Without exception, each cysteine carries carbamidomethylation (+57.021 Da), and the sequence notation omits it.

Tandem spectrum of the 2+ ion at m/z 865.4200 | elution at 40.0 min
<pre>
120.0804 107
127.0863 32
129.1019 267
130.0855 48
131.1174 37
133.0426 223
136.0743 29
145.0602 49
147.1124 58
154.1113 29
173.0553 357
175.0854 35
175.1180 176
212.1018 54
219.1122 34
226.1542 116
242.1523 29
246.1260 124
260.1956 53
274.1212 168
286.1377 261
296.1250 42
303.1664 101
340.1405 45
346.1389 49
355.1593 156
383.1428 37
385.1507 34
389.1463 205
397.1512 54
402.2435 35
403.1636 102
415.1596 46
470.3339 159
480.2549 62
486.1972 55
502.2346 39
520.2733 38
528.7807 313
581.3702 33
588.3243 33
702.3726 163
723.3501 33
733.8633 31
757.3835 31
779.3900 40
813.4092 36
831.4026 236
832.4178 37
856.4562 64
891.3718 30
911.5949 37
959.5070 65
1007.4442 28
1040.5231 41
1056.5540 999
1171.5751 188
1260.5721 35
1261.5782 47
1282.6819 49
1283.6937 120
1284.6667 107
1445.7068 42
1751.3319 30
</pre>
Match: (carb)-ELCLDPKENWVQR
Conf.: confident, 99%
PTMs: carbamylation on the N-terminus | Formula: C74H116N22O24S | Theoretical neutral mass: 1728.8254 Da | Share of listed intensity explained: 64% | Backbone bonds with an ion: 11 of 12 | Organism: Homo sapiens | Observed mass: 1728.825 Da
What each peak is: 1056.5540: y8, 173.0553: b1, 528.7807: y8 2+, 286.1377: b2, 831.4026: y6, 133.0426: C(cam) immonium, 389.1463: internal CLD, 1171.5751: y9, 175.1180: y1, 274.1212: internal LC, 702.3726: y5, 246.1260: internal LC-CO, 226.1542: internal PK, 1284.6667: y10, 959.5070: y7, 480.2549: y7 2+, 486.1972: internal CLDP, 145.0602: a1, 779.3900: y12 2+, 502.2346: internal LCLD, 520.2733: y8-NH3 2+, 813.4092: y6-H2O, 402.2435: y3, 588.3243: y4

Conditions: Organism: Homo sapiens. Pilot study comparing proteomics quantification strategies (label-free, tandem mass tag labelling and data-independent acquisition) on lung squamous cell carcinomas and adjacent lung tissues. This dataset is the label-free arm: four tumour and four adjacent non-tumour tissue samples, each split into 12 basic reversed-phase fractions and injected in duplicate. Experimental condition: material: lung tissue; clinical group: lung squamous cell carcinoma tumor; method: label-free LC-MS/MS, Q Exactive, basic reversed-phase fractionation; fraction: bRPLC fraction 01. The protease used was trypsin. Fragmentation was done with HCD.